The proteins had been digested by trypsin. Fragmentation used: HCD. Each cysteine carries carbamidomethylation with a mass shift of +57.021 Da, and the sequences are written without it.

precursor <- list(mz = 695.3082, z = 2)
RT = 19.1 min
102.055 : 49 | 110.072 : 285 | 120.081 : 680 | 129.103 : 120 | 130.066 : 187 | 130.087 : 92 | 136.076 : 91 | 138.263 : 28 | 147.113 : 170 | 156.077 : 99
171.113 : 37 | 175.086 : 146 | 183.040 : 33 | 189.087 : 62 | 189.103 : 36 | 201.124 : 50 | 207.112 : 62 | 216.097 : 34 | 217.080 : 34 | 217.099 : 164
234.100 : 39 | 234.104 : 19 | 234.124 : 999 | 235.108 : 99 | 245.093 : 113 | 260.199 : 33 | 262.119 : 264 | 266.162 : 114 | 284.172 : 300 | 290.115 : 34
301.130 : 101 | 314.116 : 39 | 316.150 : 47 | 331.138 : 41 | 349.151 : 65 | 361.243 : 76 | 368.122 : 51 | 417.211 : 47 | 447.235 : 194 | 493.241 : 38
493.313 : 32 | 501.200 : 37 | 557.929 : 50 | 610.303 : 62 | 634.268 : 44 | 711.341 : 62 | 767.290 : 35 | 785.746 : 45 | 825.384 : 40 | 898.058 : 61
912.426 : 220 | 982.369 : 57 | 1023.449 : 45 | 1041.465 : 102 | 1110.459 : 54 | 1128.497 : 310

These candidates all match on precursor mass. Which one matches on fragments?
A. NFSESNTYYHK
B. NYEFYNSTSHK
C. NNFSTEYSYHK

A, sequence NFSESNTYYHK.

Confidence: 0.99
Marked peaks: 102.055 immonium E | 110.072 immonium H | 120.081 immonium F | 129.103 y1-18 | 130.087 y1-17 | 136.076 immonium Y | 147.113 y1 | 189.087 internal SE-28 | 207.112 internal FS-28 | 216.097 internal NT | 217.080 internal SE | 217.099 internal FS-18 | 234.124 a2 | 235.108 internal FS | 245.093 b2-17 | 262.119 b2 | 266.162 y2-18 | 284.172 y2 | 301.130 internal YH | 331.138 b3-18 | 349.151 b3 | 447.235 y3 | 610.303 y4 | 711.341 y5 | 825.384 y6 | 912.426 y7 | 1023.449 y8-18 | 1041.465 y8 | 1128.497 y9